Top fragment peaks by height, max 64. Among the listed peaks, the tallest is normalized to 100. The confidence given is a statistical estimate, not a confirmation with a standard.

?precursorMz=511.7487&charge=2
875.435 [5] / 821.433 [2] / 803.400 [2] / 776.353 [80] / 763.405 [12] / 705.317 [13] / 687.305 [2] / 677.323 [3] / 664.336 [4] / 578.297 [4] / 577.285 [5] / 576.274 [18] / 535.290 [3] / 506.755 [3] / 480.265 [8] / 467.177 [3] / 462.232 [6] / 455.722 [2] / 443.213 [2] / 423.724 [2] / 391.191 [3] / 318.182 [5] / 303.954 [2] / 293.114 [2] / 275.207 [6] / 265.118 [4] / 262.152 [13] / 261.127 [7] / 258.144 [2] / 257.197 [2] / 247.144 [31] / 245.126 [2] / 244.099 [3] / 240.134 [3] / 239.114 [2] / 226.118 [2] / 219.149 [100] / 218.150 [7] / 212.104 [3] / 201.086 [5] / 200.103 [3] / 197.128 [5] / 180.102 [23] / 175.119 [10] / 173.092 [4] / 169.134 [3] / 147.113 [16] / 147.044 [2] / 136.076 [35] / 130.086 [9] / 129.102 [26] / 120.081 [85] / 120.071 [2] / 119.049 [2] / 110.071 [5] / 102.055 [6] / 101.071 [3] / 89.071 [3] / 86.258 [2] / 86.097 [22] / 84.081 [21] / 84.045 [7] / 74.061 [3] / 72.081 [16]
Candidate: FVAENAESR (99%)
Mods: none
Calculated monoisotopic mass: 1021.4829 Da
Intensity explained: 58%
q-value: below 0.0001
Source protein: Obscurin (Obscn, A2AAJ9)
Taxon: Mus musculus
Precursor neutral mass: 1021.483 Da
Residues the ladder does not order: F1-V2
Assignments: [(219.15, "a2"), (120.08, "immonium F"), (776.35, "y7"), (247.14, "b2"), (576.27, "y5"), (72.08, "immonium V"), (705.32, "y6"), (262.15, "y2"), (175.12, "y1"), (84.05, "immonium E-H2O"), (102.06, "immonium E"), (462.23, "y4"), (201.09, "internal AE"), (318.18, "b3"), (173.09, "internal AE-CO"), (391.19, "y3"), (687.31, "y6-H2O"), (245.13, "y2-NH3")]

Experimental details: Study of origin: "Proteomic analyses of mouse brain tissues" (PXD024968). The sample was taken from Mus musculus. Digestion was done with trypsin. Instrument and fragmentation method: Q Exactive HF, HCD.